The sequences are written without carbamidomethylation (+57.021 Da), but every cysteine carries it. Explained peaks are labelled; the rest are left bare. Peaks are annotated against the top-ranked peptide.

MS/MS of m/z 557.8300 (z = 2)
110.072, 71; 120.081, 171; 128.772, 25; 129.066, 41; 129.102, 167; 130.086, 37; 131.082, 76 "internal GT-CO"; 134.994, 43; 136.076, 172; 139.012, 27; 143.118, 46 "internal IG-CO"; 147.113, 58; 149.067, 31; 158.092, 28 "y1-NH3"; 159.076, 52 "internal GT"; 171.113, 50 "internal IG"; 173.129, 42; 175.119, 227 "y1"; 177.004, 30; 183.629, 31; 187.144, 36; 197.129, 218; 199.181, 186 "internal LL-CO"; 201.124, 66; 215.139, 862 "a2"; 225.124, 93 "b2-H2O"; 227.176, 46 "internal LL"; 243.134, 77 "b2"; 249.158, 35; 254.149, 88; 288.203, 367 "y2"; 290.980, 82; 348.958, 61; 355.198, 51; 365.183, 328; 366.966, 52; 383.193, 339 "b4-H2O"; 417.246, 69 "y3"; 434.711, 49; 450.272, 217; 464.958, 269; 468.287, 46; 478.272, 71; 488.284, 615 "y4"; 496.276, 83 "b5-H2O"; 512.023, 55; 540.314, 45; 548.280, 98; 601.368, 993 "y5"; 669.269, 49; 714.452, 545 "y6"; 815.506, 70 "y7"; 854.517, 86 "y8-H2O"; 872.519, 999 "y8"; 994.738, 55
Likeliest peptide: Q[Deamidated]IGTLLAELR
Estimated confidence: 99%
PTMs: deamidation on Q1
Molecular formula: C49H87N13O16
Precursor error: +5.4 ppm
Matched intensity: 67%
Cleavages seen: 8 of 9
Organism: Homo sapiens
Residues the ladder does not order: Q1-I2

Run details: The analysed material came from Homo sapiens. Protease for the digest: trypsin. Fragmentation method: HCD.